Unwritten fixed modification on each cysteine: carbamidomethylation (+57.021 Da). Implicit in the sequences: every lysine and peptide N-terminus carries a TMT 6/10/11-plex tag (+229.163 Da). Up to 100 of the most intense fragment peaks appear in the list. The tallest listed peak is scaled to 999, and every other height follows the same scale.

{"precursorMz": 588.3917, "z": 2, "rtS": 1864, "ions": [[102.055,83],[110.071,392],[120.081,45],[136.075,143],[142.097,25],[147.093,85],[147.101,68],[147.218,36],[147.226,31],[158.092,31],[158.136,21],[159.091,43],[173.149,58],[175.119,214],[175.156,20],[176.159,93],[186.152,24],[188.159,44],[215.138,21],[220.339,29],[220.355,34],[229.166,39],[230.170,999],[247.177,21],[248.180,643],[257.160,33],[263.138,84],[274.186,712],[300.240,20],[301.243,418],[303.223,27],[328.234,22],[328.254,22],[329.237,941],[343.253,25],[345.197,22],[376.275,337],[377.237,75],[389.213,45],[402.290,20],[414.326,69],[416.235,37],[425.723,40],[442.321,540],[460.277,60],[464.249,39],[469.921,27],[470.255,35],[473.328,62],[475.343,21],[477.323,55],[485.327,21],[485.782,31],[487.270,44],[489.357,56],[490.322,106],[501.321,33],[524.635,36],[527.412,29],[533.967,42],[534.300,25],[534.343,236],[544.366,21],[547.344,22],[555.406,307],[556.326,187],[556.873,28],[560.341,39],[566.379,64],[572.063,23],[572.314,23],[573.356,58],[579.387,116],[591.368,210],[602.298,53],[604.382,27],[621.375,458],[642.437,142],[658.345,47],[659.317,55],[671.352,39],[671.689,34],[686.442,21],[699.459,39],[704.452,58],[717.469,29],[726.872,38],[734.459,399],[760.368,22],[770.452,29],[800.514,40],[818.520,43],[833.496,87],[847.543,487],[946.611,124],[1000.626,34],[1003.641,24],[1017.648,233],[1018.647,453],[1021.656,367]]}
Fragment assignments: 230.170 = whole tag, 301.243 = a1, 329.237 = b1, 376.275 = y1, 414.326 = a2, 442.321 = b2, 477.323 = y2, 527.412 = a3, 534.343 = y3, 555.406 = b3, 579.387 = precursor-18(2+), 621.375 = y4, 642.437 = b4, 699.459 = b5, 734.459 = y5, 847.543 = y6
Proposed peptide: VILSGTK [99%]
PTMs: only the fixed ones; Monoisotopic mass: 1174.7691 Da; Mass error: -0.2 ppm; Bond coverage: 6 of 6; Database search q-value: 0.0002; Protein: sulfate adenylyltransferase (sat, A0A6P1ZKR7); Residues whose order the peaks leave open: none

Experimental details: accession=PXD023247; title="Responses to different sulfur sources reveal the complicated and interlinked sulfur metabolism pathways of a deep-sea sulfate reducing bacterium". Sample source (organism): Oceanidesulfovibrio marinus. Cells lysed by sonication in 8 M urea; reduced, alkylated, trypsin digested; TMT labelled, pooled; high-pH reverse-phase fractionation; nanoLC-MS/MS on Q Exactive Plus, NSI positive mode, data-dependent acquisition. Recorded for this sample: run type: fraction series; strain: CS1; material: cells. Protein digestion was performed with trypsin. Fragmentation: HCD; instrument: Q Exactive Plus.